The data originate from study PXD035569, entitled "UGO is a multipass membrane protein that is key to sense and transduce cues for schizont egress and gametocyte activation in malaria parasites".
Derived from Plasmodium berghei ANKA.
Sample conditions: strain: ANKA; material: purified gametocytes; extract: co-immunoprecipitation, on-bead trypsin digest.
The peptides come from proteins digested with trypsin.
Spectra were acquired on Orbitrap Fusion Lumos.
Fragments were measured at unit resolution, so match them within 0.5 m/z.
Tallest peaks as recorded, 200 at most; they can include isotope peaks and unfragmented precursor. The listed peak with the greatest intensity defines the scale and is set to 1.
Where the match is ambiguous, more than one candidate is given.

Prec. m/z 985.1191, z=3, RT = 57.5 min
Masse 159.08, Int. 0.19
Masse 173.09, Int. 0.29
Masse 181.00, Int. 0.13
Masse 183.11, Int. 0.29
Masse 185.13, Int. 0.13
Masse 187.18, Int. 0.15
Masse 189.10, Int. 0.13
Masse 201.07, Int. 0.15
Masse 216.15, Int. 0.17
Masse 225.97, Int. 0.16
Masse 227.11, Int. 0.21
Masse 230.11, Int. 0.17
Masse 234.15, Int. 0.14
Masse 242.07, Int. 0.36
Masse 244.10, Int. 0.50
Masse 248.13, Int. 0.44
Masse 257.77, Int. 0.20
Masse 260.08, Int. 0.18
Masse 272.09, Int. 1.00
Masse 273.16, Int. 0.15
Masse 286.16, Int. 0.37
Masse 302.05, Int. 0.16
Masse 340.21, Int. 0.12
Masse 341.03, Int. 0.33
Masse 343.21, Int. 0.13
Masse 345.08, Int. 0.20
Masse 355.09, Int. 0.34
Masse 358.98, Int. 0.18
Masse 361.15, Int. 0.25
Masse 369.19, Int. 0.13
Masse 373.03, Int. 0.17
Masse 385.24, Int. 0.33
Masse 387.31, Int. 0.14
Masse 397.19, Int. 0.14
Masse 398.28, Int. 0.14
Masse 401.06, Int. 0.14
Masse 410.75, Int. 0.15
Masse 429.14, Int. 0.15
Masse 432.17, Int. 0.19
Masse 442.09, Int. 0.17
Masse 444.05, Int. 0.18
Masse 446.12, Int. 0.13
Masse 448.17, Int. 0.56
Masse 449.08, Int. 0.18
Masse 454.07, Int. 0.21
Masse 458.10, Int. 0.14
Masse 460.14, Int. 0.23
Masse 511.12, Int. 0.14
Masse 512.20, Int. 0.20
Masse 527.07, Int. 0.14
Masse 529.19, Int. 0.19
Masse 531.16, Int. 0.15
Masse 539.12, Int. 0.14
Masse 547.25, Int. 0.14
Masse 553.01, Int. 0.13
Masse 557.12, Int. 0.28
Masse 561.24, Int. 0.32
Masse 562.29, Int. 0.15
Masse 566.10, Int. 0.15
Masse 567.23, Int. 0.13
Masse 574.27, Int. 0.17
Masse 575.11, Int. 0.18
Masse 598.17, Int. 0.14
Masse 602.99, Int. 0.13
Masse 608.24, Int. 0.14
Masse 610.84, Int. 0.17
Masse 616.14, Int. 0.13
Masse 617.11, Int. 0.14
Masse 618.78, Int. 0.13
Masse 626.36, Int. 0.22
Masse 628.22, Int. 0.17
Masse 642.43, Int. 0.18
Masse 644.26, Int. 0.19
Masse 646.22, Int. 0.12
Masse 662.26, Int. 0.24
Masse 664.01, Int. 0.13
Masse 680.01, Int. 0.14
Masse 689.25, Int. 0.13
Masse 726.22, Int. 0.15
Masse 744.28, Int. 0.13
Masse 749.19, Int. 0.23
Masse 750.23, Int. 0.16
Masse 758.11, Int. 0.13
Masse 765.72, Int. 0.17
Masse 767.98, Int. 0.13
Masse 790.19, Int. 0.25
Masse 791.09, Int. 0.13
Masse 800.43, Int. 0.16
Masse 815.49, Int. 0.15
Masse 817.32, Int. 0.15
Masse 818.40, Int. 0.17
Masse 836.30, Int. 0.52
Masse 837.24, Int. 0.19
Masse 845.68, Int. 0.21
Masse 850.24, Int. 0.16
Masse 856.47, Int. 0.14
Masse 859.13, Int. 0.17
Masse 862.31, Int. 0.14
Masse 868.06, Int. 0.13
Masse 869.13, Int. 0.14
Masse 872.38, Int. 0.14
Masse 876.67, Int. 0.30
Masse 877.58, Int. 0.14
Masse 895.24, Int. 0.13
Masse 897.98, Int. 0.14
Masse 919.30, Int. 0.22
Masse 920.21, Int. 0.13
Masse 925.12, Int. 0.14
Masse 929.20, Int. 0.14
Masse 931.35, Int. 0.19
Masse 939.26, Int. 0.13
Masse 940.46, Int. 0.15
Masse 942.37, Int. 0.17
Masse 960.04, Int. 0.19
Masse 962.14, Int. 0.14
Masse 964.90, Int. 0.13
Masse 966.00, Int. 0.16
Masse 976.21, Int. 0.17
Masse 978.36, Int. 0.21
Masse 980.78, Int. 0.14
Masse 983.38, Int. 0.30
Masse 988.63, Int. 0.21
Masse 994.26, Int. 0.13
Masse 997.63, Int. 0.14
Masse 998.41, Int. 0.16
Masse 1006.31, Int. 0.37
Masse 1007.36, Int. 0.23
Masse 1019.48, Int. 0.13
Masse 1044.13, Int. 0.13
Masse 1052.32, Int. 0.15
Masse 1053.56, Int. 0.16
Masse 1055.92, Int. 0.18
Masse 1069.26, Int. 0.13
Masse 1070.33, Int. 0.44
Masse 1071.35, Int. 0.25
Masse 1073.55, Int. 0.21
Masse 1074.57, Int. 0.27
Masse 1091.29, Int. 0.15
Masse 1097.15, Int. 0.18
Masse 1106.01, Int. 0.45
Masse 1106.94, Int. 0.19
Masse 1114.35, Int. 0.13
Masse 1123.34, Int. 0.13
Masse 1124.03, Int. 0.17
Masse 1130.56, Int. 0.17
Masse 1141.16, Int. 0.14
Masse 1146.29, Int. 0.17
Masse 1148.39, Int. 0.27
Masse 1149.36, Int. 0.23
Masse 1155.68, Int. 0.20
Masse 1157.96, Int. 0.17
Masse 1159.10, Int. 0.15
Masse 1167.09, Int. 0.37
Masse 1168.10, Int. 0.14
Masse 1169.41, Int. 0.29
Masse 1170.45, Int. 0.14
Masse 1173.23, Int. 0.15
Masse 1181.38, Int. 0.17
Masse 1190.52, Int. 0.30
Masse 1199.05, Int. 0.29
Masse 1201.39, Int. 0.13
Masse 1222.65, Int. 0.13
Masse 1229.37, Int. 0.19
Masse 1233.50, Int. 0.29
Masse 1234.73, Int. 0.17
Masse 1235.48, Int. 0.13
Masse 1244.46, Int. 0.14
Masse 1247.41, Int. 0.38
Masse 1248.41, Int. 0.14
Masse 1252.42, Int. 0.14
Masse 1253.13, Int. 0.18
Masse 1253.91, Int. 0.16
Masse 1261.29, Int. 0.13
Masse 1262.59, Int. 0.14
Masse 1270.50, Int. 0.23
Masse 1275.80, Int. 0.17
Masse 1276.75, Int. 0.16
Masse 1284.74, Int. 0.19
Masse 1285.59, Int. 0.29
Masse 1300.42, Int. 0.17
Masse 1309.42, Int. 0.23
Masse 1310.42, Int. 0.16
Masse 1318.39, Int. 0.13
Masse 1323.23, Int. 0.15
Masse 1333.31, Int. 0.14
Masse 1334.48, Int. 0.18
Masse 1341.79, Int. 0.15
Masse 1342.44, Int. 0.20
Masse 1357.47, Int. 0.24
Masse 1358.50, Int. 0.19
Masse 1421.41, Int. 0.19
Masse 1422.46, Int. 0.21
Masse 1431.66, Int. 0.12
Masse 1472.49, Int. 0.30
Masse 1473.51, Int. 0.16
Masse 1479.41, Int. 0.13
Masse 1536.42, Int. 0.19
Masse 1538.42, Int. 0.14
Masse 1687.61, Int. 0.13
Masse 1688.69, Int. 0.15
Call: DGVLD[Carbamidomethyl]SVTDQDSKDSTYSM[Oxidation]SSTLSLTK
Certainty: 90%
Chemical formula: C120H197N31O53S
Calculated monoisotopic mass: 2952.3394 Da
Error: -1.3 ppm
Peak assignments: 173.09 b2, 244.10 a3, 248.13 y2, 272.09 b3, 361.15 y3, 385.24 b4, 448.17 y4, 449.08 y4+i, 557.12 b5, 561.24 y5, 562.29 y5+i, 644.26 b6 or y6-H2O, 662.26 y6, 836.30 y8, 837.24 y8+i, 1070.33 y10, 1071.35 y10+i, 1106.01 y20^2, 1155.68 y21^2, 1199.05 y22^2, 1233.50 y11, 1334.48 y12, 1341.79 y24^2